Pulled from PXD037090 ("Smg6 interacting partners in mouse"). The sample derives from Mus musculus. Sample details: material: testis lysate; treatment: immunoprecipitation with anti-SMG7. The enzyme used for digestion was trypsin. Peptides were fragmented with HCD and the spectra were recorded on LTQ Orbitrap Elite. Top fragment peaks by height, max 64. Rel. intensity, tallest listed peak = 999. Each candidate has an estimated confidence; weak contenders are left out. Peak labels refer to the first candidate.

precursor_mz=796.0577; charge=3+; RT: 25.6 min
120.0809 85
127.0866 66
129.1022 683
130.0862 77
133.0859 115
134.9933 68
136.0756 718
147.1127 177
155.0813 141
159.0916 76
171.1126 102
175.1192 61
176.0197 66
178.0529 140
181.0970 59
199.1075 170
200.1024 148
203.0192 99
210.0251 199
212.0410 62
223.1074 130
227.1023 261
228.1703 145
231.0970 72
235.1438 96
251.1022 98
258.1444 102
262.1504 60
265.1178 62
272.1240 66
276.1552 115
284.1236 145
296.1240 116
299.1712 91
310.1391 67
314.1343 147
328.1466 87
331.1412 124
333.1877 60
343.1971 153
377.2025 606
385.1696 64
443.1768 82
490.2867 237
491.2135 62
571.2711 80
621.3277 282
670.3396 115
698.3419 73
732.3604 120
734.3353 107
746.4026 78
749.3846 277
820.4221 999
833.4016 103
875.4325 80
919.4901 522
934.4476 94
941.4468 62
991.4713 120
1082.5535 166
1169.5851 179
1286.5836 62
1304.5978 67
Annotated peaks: 127.0866 is internal GP-CO | 129.1022 is y1-H2O | 130.0862 is y1-NH3 | 136.0756 is imm Y | 147.1127 is y1 | 155.0813 is internal GP | 171.1126 is internal VA | 181.0970 is internal PT-H2O | 199.1075 is internal PT | 200.1024 is internal AQ | 223.1074 is internal SY-CO | 227.1023 is internal PE | 228.1703 is b2 | 231.0970 is internal TE | 251.1022 is internal SY | 258.1444 is y2-H2O | 262.1504 is b5-H2O^2+ | 265.1178 is internal YT | 276.1552 is y2 | 284.1236 is internal GPE | 296.1240 is internal DPT-H2O | 299.1712 is internal VAQ | 314.1343 is internal DPT | 331.1412 is internal AQM | 343.1971 is b3 | 377.2025 is y3 | 385.1696 is internal TGPE | 443.1768 is internal DPTE | 490.2867 is y4 | 491.2135 is internal PTEY | 621.3277 is y5 | 670.3396 is b6 | 698.3419 is y12^2+ | 732.3604 is y6-NH3 | 734.3353 is b13^2+ | 749.3846 is y6 | 820.4221 is y7 | 833.4016 is b7 | 919.4901 is y8 | 934.4476 is b8 | 991.4713 is b9 | 1082.5535 is y9 | 1169.5851 is y10 | 1286.5836 is b12-H2O | 1304.5978 is b12
Suggested sequence: VKDPTEYTGPESYVAQMITEK
Posterior probability: 0.99
Next best: none
PTMs: none; Chemical formula: C105H164N24O37S; Calculated monoisotopic mass: 2385.1410 Da; Error: +4.3 ppm; Matched intensity: 84%; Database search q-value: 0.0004; Source protein: Inositol 1,4,5-trisphosphate-gated calcium channel ITPR2 (Itpr2, Q9Z329); Organism: Mus musculus